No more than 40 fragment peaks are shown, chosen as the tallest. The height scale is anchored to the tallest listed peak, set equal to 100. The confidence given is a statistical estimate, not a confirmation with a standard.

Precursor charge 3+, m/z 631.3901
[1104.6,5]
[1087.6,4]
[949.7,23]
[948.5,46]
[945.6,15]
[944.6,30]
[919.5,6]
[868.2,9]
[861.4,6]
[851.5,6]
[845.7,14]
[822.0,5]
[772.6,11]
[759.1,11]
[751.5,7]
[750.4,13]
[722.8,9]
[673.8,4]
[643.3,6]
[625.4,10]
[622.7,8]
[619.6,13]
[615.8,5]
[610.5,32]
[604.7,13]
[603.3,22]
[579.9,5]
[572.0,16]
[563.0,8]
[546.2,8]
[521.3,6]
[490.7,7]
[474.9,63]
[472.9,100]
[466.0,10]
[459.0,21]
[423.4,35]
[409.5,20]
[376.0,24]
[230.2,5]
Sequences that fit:
* [TMT6plex]-RFVNVVPTFGK[Acetyl]K[TMT6plex] | near certain, 99%
Modified residues: a TMT 6/10/11-plex tag on the N-terminus, acetylation on K11 and a TMT 6/10/11-plex tag on K12
Chemical formula: C84[13C]8H148N20[15N]2O20
Theoretical neutral mass: 1891.1449 Da
Error: +1.9 ppm
Species: Homo sapiens
Residues the ladder does not order: R1-V5
Annotation: b5²⁺ at 423.4 | b6²⁺ at 472.9 | y6²⁺ at 474.9 | b7²⁺ at 521.3 | y2 at 546.2 | b8-H2O²⁺ at 563.0 | b8²⁺ at 572.0 | y3 at 603.3 | p-H2O³⁺ at 625.4 | b10²⁺ at 673.8 | y4 at 750.4 | y4 isotope at 751.5 | b11²⁺ at 759.1 | y5 at 851.5 | b6 at 944.6 | b6 isotope at 945.6 | y6 at 948.5 | y6 isotope at 949.7

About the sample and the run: Taxonomy: Homo sapiens. Recorded for this sample: material: cells; health: high grade serous ovarian cancer; extract: acetyl-lysine peptide enrichment (acetylome); multiplexed conditions: cell line pairs (platinum-sensitive and resistant), carboplatin 8 h, 24 h or vehicle, plus bridge channel. Digestion was done with trypsin. Instrument: Orbitrap Fusion (fragmentation by CID). Fragments were measured at unit resolution, so match them within 0.5 m/z.